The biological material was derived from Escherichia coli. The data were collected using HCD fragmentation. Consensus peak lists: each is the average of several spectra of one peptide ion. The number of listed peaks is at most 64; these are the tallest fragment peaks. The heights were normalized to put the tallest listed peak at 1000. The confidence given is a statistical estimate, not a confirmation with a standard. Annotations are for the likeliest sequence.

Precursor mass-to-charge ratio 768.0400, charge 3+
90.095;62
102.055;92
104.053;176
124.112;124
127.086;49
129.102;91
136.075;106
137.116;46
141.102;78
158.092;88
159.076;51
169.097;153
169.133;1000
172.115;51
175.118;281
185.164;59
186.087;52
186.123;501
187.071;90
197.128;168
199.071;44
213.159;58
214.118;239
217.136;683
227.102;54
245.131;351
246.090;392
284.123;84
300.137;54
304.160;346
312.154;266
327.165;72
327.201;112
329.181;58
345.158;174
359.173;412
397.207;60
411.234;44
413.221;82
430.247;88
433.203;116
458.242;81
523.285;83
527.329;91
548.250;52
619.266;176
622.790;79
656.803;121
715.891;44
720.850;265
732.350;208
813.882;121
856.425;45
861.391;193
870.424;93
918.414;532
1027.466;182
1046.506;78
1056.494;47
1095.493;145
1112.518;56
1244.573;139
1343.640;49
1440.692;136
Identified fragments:
- 175.118: y1
- 304.160: y2
- 433.203: y3
- 619.266: y5
- 732.350: y6
- 861.391: y7
- 918.414: y8
- 1046.506: y9
- 245.131: b2
- 359.173: b3
- 458.242: b4
- 158.092: y1-NH3
- 217.136: a2
- 430.247: a4
- 284.123: int. GEP
- 312.154: int. PVD
- 327.201: int. NVL
- 345.158: int. MNV
- 397.207: int. LGEP
- 102.055: Imm-E
- 104.053: Imm-M
First choice: IMNVLGEPVDM[+57.0215]KGEIGEEER
Estimated confidence: 0.85
Modified residues: carbamidomethylation on M11
Chemical formula: C96H160N26O35S2
Share of listed intensity explained: 45%
Bond coverage: 11 of 19
Protein: ATP synthase subunit beta (atpD, P0ABB4)
Protein positions: 88-107
Order not shown by the fragments: I1-M2, L5-M11, G16-E17